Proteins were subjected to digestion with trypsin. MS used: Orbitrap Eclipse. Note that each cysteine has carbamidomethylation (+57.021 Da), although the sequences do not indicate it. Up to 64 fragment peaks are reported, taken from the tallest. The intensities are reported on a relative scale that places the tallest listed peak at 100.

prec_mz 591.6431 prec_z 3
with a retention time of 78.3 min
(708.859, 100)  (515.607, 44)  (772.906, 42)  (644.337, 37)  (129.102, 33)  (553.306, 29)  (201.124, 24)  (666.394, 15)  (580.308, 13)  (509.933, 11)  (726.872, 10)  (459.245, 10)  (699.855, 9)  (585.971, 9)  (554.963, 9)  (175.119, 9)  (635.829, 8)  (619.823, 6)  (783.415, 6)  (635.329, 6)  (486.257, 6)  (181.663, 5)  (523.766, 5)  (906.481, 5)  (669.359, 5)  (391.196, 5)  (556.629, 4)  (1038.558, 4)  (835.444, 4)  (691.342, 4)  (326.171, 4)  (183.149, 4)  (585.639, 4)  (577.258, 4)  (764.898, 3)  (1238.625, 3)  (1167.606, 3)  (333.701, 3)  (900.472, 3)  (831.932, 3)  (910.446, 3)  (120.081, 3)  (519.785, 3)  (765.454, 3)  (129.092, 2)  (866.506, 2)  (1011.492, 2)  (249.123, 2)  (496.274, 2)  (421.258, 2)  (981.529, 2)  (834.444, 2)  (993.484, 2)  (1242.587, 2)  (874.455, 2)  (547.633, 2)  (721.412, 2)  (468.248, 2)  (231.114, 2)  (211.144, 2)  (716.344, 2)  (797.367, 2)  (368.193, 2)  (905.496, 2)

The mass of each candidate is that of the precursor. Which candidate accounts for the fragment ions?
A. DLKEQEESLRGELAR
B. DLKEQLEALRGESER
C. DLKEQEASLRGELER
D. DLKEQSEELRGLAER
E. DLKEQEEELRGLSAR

Option B, DLKEQLEALRGESER. How many b and y ions match? 6 for A, 10 for B, 6 for C, 7 for D and 7 for E.

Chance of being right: 99%
Fragment annotation:
175.119  y1
201.124  a2
391.196  y3
459.245  y8^2+
468.248  b4-H2O
486.257  b4
515.607  y13^3+
523.766  y9^2+
577.258  y5
580.308  y10^2+
585.639  prec-H2O^3+
585.971  prec-NH3^3+
635.329  y11-H2O^2+
635.829  y11-NH3^2+
644.337  y11^2+
699.855  y12-H2O^2+
708.859  y12^2+
726.872  b13-NH3^2+
772.906  y13^2+
910.446  b8-NH3